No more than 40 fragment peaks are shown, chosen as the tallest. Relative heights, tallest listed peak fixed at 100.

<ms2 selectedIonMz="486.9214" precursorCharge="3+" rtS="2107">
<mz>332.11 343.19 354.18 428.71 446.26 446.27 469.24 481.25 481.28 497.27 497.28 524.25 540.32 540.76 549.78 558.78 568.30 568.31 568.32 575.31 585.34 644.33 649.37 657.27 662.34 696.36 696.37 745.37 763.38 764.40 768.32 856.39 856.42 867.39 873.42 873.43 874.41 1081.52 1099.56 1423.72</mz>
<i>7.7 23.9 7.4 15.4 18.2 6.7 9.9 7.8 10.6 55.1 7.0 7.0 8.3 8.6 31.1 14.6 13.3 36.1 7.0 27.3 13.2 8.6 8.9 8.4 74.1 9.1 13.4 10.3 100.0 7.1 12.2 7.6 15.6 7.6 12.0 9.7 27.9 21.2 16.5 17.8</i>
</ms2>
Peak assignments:
int(SED)	332.11
b3	343.19
int(PGAQ)	354.18
y4	446.26
p-NH3+++	481.25
b5	497.27
a6	540.32
y11-H2O++	549.78
y11++	558.78
b6	568.31
y5	575.31
y6-H2O	644.33
y6	662.34
b7	696.37
y7-H2O	745.37
y7	763.38
y8-H2O	873.43
y8-NH3	874.41
First choice: DKVPGAQTSEDLAK
Chance of being right: 0.99
Alternative assignments: n/a
Theoretical neutral mass: 1457.7362 Da
Error: +4.2 ppm
Share of listed intensity explained: 66%
Protein match: Internal (Core) protein (A0A6M4B765)
Observed mass: 1457.742 Da
Residues whose order the peaks leave open: D1-V3, P4-G5, D11-K14

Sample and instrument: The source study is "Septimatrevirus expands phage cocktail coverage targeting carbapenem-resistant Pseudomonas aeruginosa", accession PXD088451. Septimatrevirus and Pbunavirus phages were isolated and characterized for host range against carbapenem-resistant Pseudomonas aeruginosa, cytotoxicity and cocktail stability. Proteomics was used to characterize a purified phage preparation (virion proteins); a single run is deposited. Protease: trypsin. The instrument was timsTOF HT.